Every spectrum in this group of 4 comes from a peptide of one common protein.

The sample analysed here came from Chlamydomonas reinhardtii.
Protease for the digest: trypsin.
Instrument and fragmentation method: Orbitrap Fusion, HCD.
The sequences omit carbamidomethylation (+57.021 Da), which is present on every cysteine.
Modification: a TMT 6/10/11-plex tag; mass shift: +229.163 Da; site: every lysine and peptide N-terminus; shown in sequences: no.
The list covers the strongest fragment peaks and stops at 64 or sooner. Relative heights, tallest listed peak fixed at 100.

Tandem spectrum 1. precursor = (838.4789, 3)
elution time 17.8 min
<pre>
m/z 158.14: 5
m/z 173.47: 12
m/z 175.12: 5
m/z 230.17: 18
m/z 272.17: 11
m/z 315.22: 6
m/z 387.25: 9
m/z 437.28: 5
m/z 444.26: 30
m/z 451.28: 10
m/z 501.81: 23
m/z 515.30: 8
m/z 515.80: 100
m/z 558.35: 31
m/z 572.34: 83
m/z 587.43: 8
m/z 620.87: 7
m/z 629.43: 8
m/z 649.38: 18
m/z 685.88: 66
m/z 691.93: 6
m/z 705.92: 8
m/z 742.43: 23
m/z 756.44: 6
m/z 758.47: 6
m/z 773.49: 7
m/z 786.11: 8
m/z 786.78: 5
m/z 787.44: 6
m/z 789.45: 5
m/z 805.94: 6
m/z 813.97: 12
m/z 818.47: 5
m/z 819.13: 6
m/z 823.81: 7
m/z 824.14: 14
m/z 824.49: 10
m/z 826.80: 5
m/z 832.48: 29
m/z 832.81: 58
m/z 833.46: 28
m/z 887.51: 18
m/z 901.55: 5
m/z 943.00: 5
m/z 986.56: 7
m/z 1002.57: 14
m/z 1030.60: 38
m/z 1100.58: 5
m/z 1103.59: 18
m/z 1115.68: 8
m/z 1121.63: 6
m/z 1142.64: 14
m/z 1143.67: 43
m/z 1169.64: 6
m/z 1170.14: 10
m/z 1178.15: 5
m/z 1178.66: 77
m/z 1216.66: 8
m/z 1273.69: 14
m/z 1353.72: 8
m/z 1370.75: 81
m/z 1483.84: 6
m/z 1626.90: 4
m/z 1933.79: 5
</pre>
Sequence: KGEQELPGLTDEEKPR
Estimated confidence: very strong, 99%
Peak identities:
175.12 y1
230.17 whole tag
272.17 y2
315.22 y3(2+)
387.25 b3(2+)
444.26 y5(2+)
451.28 b4(2+)
515.80 b5(2+)
572.34 b6(2+)
587.43 b1
620.87 b7(2+)
629.43 y3
649.38 b8(2+)
685.88 y10(2+)
705.92 b9(2+)
742.43 y11(2+)
756.44 b10(2+)
758.47 y4
773.49 b3
813.97 b11(2+)
832.48 precursor-H2O(3+)
832.81 precursor-NH3(3+)
887.51 y5
901.55 b4
943.00 b13(2+)
1030.60 b5
1103.59 y7
1115.68 a6
1121.63 b14(2+)
1143.67 b6
1216.66 y8
1273.69 y9
1353.72 y10-NH3
1370.75 y10
1483.84 y11
1626.90 b11

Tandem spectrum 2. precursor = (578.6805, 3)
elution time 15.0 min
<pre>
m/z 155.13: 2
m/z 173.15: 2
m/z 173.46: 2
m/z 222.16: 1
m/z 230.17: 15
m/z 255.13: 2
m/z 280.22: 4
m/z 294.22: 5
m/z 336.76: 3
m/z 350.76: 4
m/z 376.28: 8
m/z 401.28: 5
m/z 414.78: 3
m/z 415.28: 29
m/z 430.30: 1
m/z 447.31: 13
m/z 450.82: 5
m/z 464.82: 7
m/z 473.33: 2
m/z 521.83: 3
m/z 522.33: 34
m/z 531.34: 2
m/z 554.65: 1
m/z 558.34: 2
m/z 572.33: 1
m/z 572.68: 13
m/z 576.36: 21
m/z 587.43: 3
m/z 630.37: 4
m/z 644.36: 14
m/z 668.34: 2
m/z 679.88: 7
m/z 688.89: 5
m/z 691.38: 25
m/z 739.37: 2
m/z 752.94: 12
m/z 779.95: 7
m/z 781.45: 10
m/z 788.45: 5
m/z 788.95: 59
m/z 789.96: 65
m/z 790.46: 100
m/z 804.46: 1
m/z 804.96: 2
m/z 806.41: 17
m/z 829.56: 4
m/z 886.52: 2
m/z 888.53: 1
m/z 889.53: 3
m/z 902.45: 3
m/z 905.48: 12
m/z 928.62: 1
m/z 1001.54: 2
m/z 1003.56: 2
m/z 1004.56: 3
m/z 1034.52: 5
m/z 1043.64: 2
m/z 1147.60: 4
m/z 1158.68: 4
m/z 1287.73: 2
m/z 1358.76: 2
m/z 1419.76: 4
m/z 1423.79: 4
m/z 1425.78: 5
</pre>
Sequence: KLEVDDEAK
Estimated confidence: very strong, 99%
Peak identities:
230.17 whole tag
294.22 b1(2+)
350.76 b2(2+)
376.28 y1
415.28 b3(2+)
447.31 y2
464.82 b4(2+)
522.33 b5(2+)
558.34 y3-H2O
572.68 precursor-H2O(3+)
576.36 y3
587.43 b1
644.36 b7(2+)
679.88 b8(2+)
691.38 y4
806.41 y5
829.56 b3
905.48 y6
928.62 b4
1034.52 y7
1043.64 b5
1147.60 y8
1158.68 b6
1287.73 b7
1358.76 b8

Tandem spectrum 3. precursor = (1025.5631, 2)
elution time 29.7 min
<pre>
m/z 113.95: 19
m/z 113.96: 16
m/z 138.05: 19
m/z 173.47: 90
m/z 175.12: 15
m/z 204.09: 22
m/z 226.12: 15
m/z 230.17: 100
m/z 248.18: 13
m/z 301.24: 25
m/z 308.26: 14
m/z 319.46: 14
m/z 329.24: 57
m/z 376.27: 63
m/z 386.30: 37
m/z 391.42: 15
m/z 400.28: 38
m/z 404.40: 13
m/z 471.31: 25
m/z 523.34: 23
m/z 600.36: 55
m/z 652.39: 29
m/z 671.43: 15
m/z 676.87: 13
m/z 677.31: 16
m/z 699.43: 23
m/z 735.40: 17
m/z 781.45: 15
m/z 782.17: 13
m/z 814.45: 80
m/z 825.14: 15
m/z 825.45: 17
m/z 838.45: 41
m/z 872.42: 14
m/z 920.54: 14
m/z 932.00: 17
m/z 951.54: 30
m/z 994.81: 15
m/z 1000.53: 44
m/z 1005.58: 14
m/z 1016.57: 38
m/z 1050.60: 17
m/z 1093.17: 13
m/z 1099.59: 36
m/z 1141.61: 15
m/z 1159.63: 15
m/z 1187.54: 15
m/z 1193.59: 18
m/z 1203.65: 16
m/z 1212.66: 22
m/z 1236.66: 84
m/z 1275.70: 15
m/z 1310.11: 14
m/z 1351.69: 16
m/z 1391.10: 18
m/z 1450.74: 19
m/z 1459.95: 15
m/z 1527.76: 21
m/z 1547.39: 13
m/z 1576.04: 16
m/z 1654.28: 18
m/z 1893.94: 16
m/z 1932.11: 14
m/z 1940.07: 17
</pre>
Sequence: VAAEVDGEVLGEEFK
Estimated confidence: very strong, 99%
Peak identities:
230.17 whole tag
301.24 a1
329.24 b1
376.27 y1
400.28 b2
471.31 b3
523.34 y2
600.36 b4
652.39 y3
671.43 a5
699.43 b5
814.45 b6
838.45 y5
951.54 y6
1000.53 b8
1016.57 precursor-H2O(2+)
1050.60 y7
1099.59 b9
1212.66 b10
1236.66 y9
1351.69 y10
1450.74 y11
1527.76 b13

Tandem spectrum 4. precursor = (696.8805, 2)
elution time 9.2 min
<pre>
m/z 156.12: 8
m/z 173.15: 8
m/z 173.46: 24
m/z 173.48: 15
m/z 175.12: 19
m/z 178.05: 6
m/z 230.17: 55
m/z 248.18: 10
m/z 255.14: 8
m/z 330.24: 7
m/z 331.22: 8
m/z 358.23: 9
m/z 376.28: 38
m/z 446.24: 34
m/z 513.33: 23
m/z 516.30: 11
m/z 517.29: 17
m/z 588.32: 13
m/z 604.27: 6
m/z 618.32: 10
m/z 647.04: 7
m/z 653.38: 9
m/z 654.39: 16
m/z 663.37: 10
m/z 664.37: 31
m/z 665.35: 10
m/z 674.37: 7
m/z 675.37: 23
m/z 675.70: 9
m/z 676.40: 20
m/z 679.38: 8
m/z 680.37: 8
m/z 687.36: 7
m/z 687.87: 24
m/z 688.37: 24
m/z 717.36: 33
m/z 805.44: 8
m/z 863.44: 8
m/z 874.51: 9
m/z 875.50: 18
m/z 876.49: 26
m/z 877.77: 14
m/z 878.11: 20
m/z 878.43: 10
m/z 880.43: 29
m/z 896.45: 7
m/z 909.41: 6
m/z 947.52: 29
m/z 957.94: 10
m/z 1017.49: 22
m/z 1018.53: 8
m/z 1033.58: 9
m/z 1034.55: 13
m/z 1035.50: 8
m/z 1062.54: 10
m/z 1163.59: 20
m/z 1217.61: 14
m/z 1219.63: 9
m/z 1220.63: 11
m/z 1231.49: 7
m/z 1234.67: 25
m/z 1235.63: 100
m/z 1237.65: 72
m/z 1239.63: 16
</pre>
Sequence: TDAAEYHK
Estimated confidence: very strong, 99%
Peak identities:
230.17 whole tag
331.22 b1
376.28 y1
446.24 b2
513.33 y2
588.32 b4
676.40 y3
687.87 precursor-H2O(2+)
688.37 precursor-NH3(2+)
717.36 b5
805.44 y4
880.43 b6
947.52 y6
1017.49 b7
1062.54 y7

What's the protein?
40S ribosomal protein S6 (CHLRE_09g400650v5, A8J1G8).

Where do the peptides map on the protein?
KLEVDDEAK (15-23), VAAEVDGEVLGEEFK (32-46), KGEQELPGLTDEEKPR (118-133), TDAAEYHK (208-215).

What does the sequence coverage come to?
48/248 residues (19%).